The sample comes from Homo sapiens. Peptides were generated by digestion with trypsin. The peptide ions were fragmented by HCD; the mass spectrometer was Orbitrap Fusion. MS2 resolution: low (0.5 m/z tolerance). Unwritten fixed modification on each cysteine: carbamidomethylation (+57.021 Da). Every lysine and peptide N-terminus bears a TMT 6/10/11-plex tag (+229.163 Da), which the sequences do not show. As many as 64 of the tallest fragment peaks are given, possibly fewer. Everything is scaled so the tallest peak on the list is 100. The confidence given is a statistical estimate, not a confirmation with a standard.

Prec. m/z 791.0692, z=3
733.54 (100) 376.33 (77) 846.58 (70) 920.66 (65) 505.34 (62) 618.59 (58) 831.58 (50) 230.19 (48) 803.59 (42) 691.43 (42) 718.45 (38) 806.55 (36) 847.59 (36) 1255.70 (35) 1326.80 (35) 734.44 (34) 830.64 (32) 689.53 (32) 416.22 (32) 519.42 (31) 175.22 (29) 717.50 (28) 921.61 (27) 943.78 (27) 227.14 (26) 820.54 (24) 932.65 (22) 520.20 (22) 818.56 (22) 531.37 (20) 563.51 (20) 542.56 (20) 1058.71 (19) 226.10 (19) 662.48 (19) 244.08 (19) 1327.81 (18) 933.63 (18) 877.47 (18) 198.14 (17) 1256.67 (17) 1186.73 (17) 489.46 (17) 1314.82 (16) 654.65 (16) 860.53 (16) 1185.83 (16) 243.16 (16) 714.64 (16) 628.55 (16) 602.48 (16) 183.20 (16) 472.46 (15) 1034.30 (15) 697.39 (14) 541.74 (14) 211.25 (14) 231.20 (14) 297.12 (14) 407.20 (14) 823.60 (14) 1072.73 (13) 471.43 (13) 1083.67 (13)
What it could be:
* WFQDNYGDAIENALEK (0.99)
Molecular formula: C102[13C]8H161N23[15N]2O33; Calculated mass: 2370.1898 Da; Precursor error: -1.7 ppm; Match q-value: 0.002; Protein: Serine/threonine-protein kinase SMG1 (SMG1, Q96Q15); Location: 2039-2054; Species: Homo sapiens
Fragment annotation: 376.33: y1, 416.22: b1, 505.34: y2, 563.51: b2, 618.59: y3, 628.55: b8(2+), 689.53: y4, 691.43: b3, 717.50: y11-18(2+), 803.59: y5, 806.55: b4, 877.47: b13(2+), 920.66: b5, 921.61: b5 isotope, 932.65: y6, 1083.67: b6, 1255.70: b8, 1256.67: b8 isotope, 1326.80: b9, 1327.81: b9 isotope